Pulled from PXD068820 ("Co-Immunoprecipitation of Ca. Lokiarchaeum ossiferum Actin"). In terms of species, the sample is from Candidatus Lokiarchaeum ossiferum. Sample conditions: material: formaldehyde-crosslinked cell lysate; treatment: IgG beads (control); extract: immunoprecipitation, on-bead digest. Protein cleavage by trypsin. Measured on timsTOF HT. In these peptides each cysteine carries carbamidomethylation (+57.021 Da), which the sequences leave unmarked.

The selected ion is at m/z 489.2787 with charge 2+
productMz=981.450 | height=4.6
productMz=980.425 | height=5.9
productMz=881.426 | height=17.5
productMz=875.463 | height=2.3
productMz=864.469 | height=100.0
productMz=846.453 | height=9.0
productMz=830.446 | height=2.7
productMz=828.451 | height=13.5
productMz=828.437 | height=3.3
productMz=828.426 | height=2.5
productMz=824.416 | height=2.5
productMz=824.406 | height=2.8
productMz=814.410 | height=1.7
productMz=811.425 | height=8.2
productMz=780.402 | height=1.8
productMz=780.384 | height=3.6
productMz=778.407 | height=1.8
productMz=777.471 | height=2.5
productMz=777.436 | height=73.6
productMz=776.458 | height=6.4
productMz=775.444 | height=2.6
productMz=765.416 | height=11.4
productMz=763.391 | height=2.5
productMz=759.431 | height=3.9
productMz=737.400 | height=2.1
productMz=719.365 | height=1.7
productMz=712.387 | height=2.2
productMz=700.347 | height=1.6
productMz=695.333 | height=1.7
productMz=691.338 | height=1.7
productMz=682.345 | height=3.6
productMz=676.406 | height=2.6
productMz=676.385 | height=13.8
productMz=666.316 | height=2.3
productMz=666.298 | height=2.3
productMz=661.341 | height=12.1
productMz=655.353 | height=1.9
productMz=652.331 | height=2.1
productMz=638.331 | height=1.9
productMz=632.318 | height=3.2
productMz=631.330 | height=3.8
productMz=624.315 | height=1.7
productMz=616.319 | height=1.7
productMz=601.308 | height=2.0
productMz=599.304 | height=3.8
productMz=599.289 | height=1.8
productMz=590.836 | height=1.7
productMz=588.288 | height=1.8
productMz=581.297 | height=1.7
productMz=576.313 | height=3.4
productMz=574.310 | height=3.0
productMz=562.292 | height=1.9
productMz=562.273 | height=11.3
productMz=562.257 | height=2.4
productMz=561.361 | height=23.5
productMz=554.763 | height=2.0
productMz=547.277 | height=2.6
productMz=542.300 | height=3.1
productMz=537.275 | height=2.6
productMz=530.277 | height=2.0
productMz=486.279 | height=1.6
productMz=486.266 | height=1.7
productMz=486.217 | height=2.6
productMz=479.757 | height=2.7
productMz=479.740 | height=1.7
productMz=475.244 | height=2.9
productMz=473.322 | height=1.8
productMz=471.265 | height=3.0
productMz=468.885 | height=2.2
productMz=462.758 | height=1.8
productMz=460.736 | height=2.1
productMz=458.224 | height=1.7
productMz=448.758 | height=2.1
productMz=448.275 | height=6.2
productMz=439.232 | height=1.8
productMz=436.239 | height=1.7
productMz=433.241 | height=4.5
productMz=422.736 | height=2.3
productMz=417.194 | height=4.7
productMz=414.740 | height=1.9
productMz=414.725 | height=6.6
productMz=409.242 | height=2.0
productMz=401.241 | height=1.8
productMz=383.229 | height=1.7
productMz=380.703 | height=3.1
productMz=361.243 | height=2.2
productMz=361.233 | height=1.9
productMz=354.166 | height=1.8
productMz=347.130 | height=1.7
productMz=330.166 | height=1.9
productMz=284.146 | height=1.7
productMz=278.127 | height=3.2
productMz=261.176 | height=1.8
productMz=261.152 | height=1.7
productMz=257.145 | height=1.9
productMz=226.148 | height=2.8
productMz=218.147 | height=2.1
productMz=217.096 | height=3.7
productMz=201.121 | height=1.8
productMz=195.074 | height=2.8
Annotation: 201.121 (b2), 330.166 (TDL internal), 361.243 (y3), 380.703 (y7-NH3(2+)), 417.194 (b4), 448.275 (y4), 530.277 (b5), 561.361 (y5), 599.304 (b6-H2O), 676.385 (y6), 712.387 (b7-H2O), 759.431 (y7-H2O), 777.436 (y7), 846.453 (y8-H2O), 864.469 (y8)
Candidate sequences:
- ISTDLSLTK (0.99)
Modifications: none
Chemical formula: C42H76N10O16
Theoretical neutral mass: 976.5441 Da
Precursor mass error: -1.3 ppm
Matched intensity: 48%
Cleavages seen: 6 of 8
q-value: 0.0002
Source protein: Geranylgeranyl transferase type II subunit beta (NEF87_000995, A0ABY6HMH2)
Precursor neutral mass: 976.543 Da
Order not fixed by the main ion series: L7-K9